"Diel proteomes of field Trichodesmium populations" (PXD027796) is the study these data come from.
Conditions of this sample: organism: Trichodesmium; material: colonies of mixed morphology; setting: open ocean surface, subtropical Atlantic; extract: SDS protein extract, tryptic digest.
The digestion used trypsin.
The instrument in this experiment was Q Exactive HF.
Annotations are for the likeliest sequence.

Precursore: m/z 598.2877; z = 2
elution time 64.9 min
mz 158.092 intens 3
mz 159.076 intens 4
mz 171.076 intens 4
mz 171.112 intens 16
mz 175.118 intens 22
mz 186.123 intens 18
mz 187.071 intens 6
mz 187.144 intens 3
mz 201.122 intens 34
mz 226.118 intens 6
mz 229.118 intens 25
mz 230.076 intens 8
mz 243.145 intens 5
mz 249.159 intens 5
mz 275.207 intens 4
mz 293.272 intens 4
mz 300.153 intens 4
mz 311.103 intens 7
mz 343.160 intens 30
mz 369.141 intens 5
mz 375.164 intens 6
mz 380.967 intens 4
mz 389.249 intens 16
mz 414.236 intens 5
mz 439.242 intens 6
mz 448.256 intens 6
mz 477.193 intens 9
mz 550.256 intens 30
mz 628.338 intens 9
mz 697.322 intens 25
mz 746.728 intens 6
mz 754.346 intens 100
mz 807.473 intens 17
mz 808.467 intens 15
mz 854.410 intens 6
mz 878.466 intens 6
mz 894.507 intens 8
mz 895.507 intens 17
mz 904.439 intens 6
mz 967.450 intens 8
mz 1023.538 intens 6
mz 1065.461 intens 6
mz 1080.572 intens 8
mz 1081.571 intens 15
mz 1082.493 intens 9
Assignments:
  158.092 y1-17
  175.118 y1
  201.122 a2
  229.118 b2
  230.076 internal-DN
  343.160 b3
  550.256 y6
  697.322 y7
  754.346 y8
  967.450 y10
  1065.461 y11-17
  1082.493 y11
Putative peptide: IDNVGFGSGSSR
Probability: 99%
Chemical formula: C49H78N16O19; Calculated mass: 1194.5629 Da; Cleavages seen: 7 of 11